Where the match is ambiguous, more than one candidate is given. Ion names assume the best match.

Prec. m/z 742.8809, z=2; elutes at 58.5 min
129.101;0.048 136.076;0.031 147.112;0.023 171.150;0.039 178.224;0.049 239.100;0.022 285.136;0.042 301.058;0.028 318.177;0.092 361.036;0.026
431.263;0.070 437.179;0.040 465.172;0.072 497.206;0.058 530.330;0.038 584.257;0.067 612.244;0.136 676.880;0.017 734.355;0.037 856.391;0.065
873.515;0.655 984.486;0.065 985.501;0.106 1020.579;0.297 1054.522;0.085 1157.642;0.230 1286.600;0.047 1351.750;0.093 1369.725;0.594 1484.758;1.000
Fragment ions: 147.11: y1, 318.18: y3, 431.26: y4, 530.33: y5, 873.52: y8, 1020.58: y9, 1157.64: y10, 1369.73: y12, 465.17: b4, 612.24: b5, 129.10: y1-H2O, 437.18: a4, 734.36: p-NH3++, 1484.76: p, 285.14: int. HF
Ranked matches:
1) DPDHFPFVVLGNK | almost certain
Theoretical neutral mass: 1483.7460 Da
Explained intensity: 81%
Source protein: Ras-related protein Rab7 (Rab7, O76742)
Position in protein: 114-126
Residues whose order the peaks leave open: P2-D3, P6-V8, G11-N12

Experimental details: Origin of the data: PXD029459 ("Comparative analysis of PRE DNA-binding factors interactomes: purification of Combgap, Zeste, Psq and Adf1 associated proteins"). This one is from Drosophila melanogaster. Recorded for this sample: strain: S2 cells; material: nuclear extract; extract: immunoprecipitation eluate. Digestion was done with trypsin. The instrument used was Orbitrap Fusion Lumos.